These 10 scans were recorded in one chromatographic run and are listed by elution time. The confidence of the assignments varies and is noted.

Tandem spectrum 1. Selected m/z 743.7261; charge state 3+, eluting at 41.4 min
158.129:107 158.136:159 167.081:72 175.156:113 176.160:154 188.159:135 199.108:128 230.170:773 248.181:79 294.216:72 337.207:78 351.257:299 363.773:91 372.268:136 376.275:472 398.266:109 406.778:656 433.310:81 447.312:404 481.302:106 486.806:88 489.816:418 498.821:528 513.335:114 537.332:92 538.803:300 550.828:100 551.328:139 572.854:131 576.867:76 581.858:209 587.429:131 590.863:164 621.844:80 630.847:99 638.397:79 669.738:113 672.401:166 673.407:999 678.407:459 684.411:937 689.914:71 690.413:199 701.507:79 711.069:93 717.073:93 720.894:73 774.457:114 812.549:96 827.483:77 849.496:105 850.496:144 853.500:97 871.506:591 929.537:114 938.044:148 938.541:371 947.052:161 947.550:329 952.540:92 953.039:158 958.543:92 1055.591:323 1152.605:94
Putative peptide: (+229.16)-K(+229.16)RS(+79.97)PS(+79.97)PSPTPEAK(+229.16) 0.98
Precursor mass error: -0.5 ppm
Bond coverage: 9 of 12
Species: Homo sapiens
Assignments: intact tag at 230.170 | b1²⁺ at 294.216 | y4²⁺ at 337.207 | b2²⁺ at 372.268 | y1 at 376.275 | b3-H3PO4²⁺ at 406.778 | y2 at 447.312 | b5-H3PO4²⁺ at 538.803 | b1 at 587.429 | b7-H3PO4²⁺ at 630.847 | y4 at 673.407 | prec-H3PO4³⁺ at 711.069 | y5 at 774.457 | b3-H3PO4 at 812.549 | y6-H2O at 853.500 | y6 at 871.506 | y7 at 958.543 | y8 at 1055.591

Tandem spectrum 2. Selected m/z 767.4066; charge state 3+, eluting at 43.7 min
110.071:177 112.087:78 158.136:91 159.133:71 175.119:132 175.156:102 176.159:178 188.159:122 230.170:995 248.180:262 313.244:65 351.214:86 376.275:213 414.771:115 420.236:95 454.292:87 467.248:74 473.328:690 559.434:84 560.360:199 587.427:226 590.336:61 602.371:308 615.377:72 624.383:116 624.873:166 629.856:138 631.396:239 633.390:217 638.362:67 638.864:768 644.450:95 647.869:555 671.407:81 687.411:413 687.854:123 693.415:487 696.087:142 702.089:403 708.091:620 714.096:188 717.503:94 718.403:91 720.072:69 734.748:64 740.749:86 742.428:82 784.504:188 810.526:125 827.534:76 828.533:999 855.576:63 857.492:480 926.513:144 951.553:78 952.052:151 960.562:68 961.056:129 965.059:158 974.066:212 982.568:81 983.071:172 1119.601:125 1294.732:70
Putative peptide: (+229.16)-K(+229.16)GTT(+79.97)PPRS(+79.97)PEASPK(+229.16) 0.80 / (+229.16)-K(+229.16)GT(+79.97)TPPRS(+79.97)PEASPK(+229.16) 0.15
Too few site-determining ions to place the modification firmly.
Species: Homo sapiens
Assignments, assuming the first: immonium R-NH3 at 112.087 | intact tag at 230.170 | internal-PPR at 351.214 | y1 at 376.275 | b4-H3PO4²⁺ at 414.771 | y2 at 473.328 | a1 at 559.434 | y3 at 560.360 | b1 at 587.427 | y9-H3PO4²⁺ at 590.336 | b7-H2O²⁺ at 629.856 | y4 at 631.396 | b7²⁺ at 638.864 | b2 at 644.450 | y10²⁺ at 687.854 | a3 at 717.503 | prec-H3PO4³⁺ at 734.748 | y5-H2O at 742.428 | b4-H3PO4 at 828.533 | y6 at 857.492 | b4 at 926.513

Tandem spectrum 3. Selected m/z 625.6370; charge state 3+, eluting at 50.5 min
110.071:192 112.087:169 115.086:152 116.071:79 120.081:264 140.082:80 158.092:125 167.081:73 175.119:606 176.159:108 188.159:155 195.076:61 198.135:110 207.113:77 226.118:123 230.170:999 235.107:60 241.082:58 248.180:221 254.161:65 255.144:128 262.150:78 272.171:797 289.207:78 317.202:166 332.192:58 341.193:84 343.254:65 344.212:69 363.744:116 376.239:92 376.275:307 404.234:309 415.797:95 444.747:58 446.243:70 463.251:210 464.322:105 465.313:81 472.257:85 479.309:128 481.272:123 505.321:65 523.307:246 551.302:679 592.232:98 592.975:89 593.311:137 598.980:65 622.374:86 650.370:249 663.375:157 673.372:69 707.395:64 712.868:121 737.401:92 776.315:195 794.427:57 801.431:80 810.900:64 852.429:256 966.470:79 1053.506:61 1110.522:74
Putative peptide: (+229.16)-SSFVSDNSLNRS(+79.97)PR 0.99
Precursor mass error: +0.3 ppm
Bond coverage: 10 of 13
Species: Homo sapiens
Assignments: immonium R-NH3 at 112.087 | immonium F at 120.081 | y1-NH3 at 158.092 | y1 at 175.119 | internal-SF-CO at 207.113 | intact tag at 230.170 | internal-SF at 235.107 | y2-H2O at 254.161 | y2-NH3 at 255.144 | y2 at 272.171 | a1 at 289.207 | b1 at 317.202 | y3-H3PO4 at 341.193 | a2 at 376.239 | b2 at 404.234 | y8-H3PO4²⁺ at 463.251 | a3 at 523.307 | b3 at 551.302 | prec-H3PO4³⁺ at 592.975 | prec-H3PO4³⁺ 13C at 593.311 | a4 at 622.374 | b4 at 650.370 | b5 at 737.401 | b6 at 852.429 | b7 at 966.470 | b8 at 1053.506

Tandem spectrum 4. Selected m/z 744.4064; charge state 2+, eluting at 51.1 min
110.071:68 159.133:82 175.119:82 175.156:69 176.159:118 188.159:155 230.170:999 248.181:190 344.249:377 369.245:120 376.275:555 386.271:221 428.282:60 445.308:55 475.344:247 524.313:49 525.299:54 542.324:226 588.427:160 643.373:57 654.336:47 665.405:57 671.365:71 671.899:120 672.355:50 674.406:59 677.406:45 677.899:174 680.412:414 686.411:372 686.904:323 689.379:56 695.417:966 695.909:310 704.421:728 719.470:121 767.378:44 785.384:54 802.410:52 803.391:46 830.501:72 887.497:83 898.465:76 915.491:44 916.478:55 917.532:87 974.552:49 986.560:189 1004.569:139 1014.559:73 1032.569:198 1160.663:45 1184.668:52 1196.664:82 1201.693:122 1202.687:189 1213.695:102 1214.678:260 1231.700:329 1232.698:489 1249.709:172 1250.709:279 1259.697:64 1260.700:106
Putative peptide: (+229.16)-RSS(+79.97)EMLVK(+229.16) 0.90 / (+229.16)-RS(+79.97)SEMLVK(+229.16) 0.10
Too few site-determining ions to place the modification firmly.
Precursor mass error: -0.1 ppm
Bond coverage: 5 of 7
Species: Homo sapiens
Assignments, assuming the first: intact tag at 230.170 | y1 at 376.275 | b1 at 386.271 | a2 at 445.308 | y2 at 475.344 | b3-H3PO4 at 542.324 | y3 at 588.427 | b4-H3PO4 at 671.365 | prec-H3PO4²⁺ at 695.417 | y4 at 719.470 | b5-H3PO4 at 802.410 | y5-H2O at 830.501 | b6-H3PO4 at 915.491 | y6-H3PO4 at 917.532 | y7-H3PO4 at 1004.569 | b7-H3PO4 at 1014.559

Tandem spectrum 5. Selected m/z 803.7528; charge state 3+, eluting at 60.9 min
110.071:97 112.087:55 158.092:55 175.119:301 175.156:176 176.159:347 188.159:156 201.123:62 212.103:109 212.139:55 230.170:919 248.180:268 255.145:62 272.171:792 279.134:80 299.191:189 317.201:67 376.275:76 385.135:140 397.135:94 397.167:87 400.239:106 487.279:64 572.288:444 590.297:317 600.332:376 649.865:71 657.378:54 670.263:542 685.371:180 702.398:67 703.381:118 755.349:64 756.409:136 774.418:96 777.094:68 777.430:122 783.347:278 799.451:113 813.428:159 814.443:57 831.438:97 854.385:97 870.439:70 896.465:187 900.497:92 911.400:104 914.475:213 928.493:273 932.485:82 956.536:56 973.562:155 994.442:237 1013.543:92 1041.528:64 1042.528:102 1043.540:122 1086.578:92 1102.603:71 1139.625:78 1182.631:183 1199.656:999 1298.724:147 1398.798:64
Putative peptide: (+229.16)-S(+79.97)TGDIAGTVVPETNK(+229.16)EPR 0.75 / (+229.16)-ST(+79.97)GDIAGTVVPETNK(+229.16)EPR 0.25
Too few site-determining ions to place the modification firmly.
Species: Homo sapiens
Assignments, assuming the first: immonium R-NH3 at 112.087 | y1-NH3 at 158.092 | y1 at 175.119 | internal-TV at 201.123 | intact tag at 230.170 | y2-NH3 at 255.145 | y2 at 272.171 | b1 at 397.167 | b2-H3PO4 at 400.239 | y6²⁺ at 487.279 | b4-H3PO4 at 572.288 | y8²⁺ at 600.332 | y9²⁺ at 649.865 | b4 at 670.263 | b5-H3PO4 at 685.371 | internal-ETNK(+229.16) at 702.398 | a5 at 755.349 | b6-H3PO4 at 756.409 | b5 at 783.347 | internal-PETNK(+229.16) at 799.451 | b7-H3PO4 at 813.428 | b6 at 854.385 | b7 at 911.400 | b8-H3PO4 at 914.475 | internal-PETNK(+229.16)E at 928.493 | y6 at 973.562 | b8-H2O at 994.442 | b9-H3PO4 at 1013.543 | y7 at 1102.603 | y8-NH3 at 1182.631 | y8 at 1199.656 | y9 at 1298.724

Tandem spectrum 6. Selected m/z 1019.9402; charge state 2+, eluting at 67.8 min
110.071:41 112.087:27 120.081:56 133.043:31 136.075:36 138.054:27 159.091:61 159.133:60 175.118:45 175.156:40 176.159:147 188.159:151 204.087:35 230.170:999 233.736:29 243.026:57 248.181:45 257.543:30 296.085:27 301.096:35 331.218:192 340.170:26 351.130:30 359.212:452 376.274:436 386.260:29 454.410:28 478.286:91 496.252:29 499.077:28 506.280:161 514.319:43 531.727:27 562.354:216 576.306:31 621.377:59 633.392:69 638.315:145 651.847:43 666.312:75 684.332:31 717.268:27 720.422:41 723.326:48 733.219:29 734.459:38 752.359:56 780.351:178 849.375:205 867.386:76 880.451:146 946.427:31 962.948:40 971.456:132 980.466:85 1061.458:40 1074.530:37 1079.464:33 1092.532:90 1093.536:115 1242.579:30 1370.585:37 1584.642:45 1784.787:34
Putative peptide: (+229.16)-EFC(+57.02)NS(+79.97)PDC(+57.02)SAWK(+229.16) 0.99
Precursor mass error: -3.6 ppm
Bond coverage: 10 of 11
Species: Homo sapiens
Assignments: immonium F at 120.081 | immonium C(cam) at 133.043 | immonium W at 159.091 | intact tag at 230.170 | a1 at 331.218 | b1 at 359.212 | y1 at 376.274 | a2 at 478.286 | b2 at 506.280 | y2 at 562.354 | y3 at 633.392 | a3 at 638.315 | b3 at 666.312 | internal-PDC(+57.02)SAW at 717.268 | y4 at 720.422 | a4 at 752.359 | b4 at 780.351 | b5-H3PO4 at 849.375 | y5 at 880.451 | b6-H3PO4 at 946.427 | b7-H3PO4 at 1061.458 | y7-H2O at 1074.530 | y7 at 1092.532 | y7 13C at 1093.536

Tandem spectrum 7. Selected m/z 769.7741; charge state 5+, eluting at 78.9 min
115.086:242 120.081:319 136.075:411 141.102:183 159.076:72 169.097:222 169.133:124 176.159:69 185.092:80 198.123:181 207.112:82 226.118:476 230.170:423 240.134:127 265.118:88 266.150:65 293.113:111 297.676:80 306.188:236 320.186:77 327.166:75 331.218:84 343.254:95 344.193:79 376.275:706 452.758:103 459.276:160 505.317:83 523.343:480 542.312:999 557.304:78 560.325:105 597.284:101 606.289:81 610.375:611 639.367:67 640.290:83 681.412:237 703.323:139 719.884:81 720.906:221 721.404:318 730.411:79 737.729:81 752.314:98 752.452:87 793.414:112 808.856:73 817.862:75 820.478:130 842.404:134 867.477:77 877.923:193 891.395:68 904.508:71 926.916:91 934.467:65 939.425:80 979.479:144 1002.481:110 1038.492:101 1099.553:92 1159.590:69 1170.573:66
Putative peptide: (+229.16)-TQT(+79.97)PPVS(+79.97)PAPQPTEERLPSSPVYEDAASFK(+229.16) 0.85
Precursor mass error: -1.9 ppm
Bond coverage: 10 of 29
Species: Homo sapiens
Assignments: immonium F at 120.081 | immonium Y at 136.075 | internal-PA-CO at 141.102 | internal-AS at 159.076 | internal-PA at 169.097 | internal-PS at 185.092 | internal-PQ-CO at 198.123 | internal-PQ at 226.118 | intact tag at 230.170 | internal-YE-CO at 265.118 | internal-PAP at 266.150 | internal-YE at 293.113 | internal-QPT at 327.166 | b1 at 331.218 | y1 at 376.275 | b2 at 459.276 | y2 at 523.343 | b3-H3PO4 at 542.312 | y3 at 610.375 | b4-H3PO4 at 639.367 | b3 at 640.290 | y4 at 681.412 | y5 at 752.452 | y6 at 867.477 | b7-H3PO4 at 1002.481 | y8 at 1159.590 | b9-H3PO4 at 1170.573

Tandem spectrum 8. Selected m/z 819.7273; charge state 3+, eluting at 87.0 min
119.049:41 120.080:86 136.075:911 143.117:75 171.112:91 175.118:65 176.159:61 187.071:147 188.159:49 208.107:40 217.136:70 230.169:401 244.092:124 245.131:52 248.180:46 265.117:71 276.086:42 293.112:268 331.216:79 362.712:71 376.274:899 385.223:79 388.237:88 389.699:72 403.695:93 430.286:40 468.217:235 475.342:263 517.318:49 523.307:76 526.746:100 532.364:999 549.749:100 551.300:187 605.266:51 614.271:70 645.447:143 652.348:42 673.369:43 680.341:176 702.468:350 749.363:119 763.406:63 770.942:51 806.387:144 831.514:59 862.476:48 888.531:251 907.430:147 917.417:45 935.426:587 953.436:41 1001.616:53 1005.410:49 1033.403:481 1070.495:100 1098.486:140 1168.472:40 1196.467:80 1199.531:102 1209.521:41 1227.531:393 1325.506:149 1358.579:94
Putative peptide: (+229.16)-TGYES(+79.97)GEYEMLGEGLGVK(+229.16) 0.99
Precursor mass error: +0.5 ppm
Bond coverage: 15 of 17
Species: Homo sapiens
Assignments: immonium Y at 136.075 | internal-LG-CO at 143.117 | internal-LG at 171.112 | internal-GE at 187.071 | internal-ML-CO at 217.136 | intact tag at 230.169 | internal-GEG at 244.092 | internal-ML at 245.131 | internal-YE-CO at 265.117 | internal-YE at 293.112 | b1 at 331.216 | y1 at 376.274 | b2 at 388.237 | y2 at 475.342 | a3 at 523.307 | y3 at 532.364 | b3 at 551.300 | y4 at 645.447 | a4 at 652.348 | b4 at 680.341 | y5 at 702.468 | b5-H3PO4 at 749.363 | b6-H3PO4 at 806.387 | y6 at 831.514 | y7 at 888.531 | b7-H3PO4 at 935.426 | y8 at 1001.616 | a7 at 1005.410 | b7 at 1033.403 | b8-H3PO4 at 1098.486 | a8 at 1168.472 | b8 at 1196.467 | b9-H3PO4 at 1227.531 | b9 at 1325.506 | b10-H3PO4 at 1358.579

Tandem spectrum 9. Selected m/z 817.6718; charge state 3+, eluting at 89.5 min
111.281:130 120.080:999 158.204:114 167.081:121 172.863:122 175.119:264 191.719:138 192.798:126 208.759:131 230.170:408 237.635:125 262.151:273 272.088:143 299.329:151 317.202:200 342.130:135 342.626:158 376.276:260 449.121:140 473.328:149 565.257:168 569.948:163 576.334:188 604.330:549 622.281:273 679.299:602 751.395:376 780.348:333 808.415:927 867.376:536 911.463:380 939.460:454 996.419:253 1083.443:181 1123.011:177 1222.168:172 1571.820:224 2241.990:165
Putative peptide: (+229.16)-SWTFGMFS(+79.97)DSESTGGSSESR 0.85 / (+229.16)-SWTFGMFSDS(+79.97)ESTGGSSESR 0.10
Too few site-determining ions to place the modification firmly.
Precursor mass error: -0.0 ppm
Bond coverage: 14 of 19
Species: Homo sapiens
Assignments, assuming the first: immonium F at 120.080 | y1 at 175.119 | intact tag at 230.170 | y2 at 262.151 | b1 at 317.202 | y5 at 565.257 | a3 at 576.334 | b3 at 604.330 | y6 at 622.281 | y7 at 679.299 | b4 at 751.395 | y8 at 780.348 | b5 at 808.415 | y9 at 867.376 | a6 at 911.463 | b6 at 939.460 | y10 at 996.419 | y11 at 1083.443

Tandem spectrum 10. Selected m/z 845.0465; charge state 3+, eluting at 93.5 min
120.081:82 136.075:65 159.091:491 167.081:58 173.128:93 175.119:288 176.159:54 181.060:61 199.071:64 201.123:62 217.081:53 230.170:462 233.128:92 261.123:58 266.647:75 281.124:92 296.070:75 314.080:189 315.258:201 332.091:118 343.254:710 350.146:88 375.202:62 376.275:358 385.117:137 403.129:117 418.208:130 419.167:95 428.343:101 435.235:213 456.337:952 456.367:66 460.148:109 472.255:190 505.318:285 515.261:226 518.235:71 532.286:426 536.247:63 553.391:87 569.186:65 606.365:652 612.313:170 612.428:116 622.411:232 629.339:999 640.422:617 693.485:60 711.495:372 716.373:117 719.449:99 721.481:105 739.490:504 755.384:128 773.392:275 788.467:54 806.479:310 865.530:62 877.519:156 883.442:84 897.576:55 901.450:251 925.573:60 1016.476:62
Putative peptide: (+229.16)-LLPSVWS(+79.97)ES(+79.97)EDGAGSPPPYR 0.99
Precursor mass error: -0.0 ppm
Bond coverage: 14 of 19
Species: Homo sapiens
Assignments: immonium Y at 136.075 | immonium W at 159.091 | y1 at 175.119 | intact tag at 230.170 | internal-PY-CO at 233.128 | internal-PY at 261.123 | y4²⁺ at 266.647 | a1 at 315.258 | b1 at 343.254 | y3-NH3 at 418.208 | a2 at 428.343 | y3 at 435.235 | b2 at 456.337 | y4-NH3 at 515.261 | y4 at 532.286 | b3 at 553.391 | y5-NH3 at 612.313 | a4 at 612.428 | b4-H2O at 622.411 | y5 at 629.339 | b4 at 640.422 | a5 at 711.495 | y6 at 716.373 | b5-H2O at 721.481 | b5 at 739.490 | y7-H2O at 755.384 | y7 at 773.392 | y9-H2O at 883.442 | a6 at 897.576 | y9 at 901.450 | b6 at 925.573 | y10 at 1016.476

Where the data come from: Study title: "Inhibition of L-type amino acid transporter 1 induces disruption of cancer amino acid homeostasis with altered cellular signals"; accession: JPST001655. The sample derives from Homo sapiens. Recorded for this sample: material: biliary tract cancer cells; strain: KKU-213; time: 30 min; extract: Fe(III)-IMAC phosphopeptide enrichment. enzyme=trypsin. Instrument for these spectra: Q Exactive.